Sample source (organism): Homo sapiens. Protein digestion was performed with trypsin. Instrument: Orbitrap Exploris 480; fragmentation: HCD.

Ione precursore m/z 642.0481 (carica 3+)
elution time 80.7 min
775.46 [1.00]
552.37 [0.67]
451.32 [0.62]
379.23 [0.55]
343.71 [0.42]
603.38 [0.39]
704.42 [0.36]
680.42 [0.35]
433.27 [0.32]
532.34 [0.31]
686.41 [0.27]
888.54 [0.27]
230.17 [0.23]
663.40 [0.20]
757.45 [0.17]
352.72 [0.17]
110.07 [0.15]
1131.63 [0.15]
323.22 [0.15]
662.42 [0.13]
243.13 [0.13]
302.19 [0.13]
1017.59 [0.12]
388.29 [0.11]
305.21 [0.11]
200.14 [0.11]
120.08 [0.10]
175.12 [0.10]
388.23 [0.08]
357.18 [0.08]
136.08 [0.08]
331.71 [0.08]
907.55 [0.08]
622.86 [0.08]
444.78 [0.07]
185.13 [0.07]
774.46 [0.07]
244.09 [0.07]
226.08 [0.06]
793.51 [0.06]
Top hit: (+304.21)-QVATALQ(+0.98)NLQTK(+304.21), probability 0.99
Formula: C72[13C]14H148N18[15N]4O26 | Monoisotopic mass: 1923.1286 Da | Error: -3.2 ppm | Intensity explained: 69% | Cleavages seen: 11 of 11 | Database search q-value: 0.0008 | From protein: Vinculin (VCL, P18206) | Taxon: Homo sapiens | Measured neutral mass: 1923.122 Da | Order not shown by the fragments: none
Assignments:
internal AL: 185.13
internal LQ(+0.98): 243.13
internal Q(+0.98)N: 244.09
whole tag: 305.21
y3-H2O 2+: 331.71
internal LQ(+0.98)N: 357.18
b1: 433.27
y1: 451.32
b2: 532.34
y2: 552.37
b3: 603.38
y3-H2O: 662.42
y3-NH3: 663.40
y3: 680.42
b4-H2O: 686.41
b4: 704.42
b5-H2O: 757.45
b5: 775.46
y4: 793.51
b6: 888.54
y5: 907.55
b7: 1017.59
b8: 1131.63